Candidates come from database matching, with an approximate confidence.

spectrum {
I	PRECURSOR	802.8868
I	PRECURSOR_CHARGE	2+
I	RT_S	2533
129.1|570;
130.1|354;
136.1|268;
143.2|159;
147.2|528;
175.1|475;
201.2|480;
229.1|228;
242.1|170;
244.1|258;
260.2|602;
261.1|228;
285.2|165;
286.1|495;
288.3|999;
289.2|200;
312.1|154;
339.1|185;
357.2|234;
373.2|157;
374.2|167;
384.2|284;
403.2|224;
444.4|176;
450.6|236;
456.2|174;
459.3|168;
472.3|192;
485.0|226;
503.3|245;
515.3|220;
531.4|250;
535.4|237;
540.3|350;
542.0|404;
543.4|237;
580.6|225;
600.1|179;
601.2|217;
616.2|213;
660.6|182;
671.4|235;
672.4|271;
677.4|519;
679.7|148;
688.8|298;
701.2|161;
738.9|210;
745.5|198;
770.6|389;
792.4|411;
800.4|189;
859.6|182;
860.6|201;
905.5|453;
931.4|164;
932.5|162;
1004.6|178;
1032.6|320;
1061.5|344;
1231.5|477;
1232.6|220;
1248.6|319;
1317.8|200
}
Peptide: DLGADEVIDHHDLR
Match confidence: secure, 99%
Modifications: none | Monoisotopic mass: 1603.7590 Da | Error: -0.0 ppm | Share of listed intensity explained: 37% | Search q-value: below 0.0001 | Residues whose order the peaks leave open: none
Labelled peaks: y2 = 288.3, y5 = 677.4, b3 = 286.1, a2 = 201.2, y1 = 175.1, y7 = 905.5, y6 = 792.4, y4 = 540.3, y10 = 1248.6, a7 = 672.4, b4 = 357.2, b2 = 229.1, y3 = 403.2, b6 = 601.2, y13++ = 745.5, b5 = 472.3, b4-H2O = 339.1, y11++ = 660.6, y8 = 1004.6

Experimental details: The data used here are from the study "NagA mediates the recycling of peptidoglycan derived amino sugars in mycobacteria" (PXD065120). Organism(s): Mycolicibacterium smegmatis. Conditions of this sample: material: whole cells; medium: Middlebrook 7H9; time: mid-exponential phase (OD600 0.8); genotype: nagA deletion mutant. Protein cleavage by trypsin. The measurements were made on Orbitrap Fusion. Fragment m/z values are accurate only to about 0.5.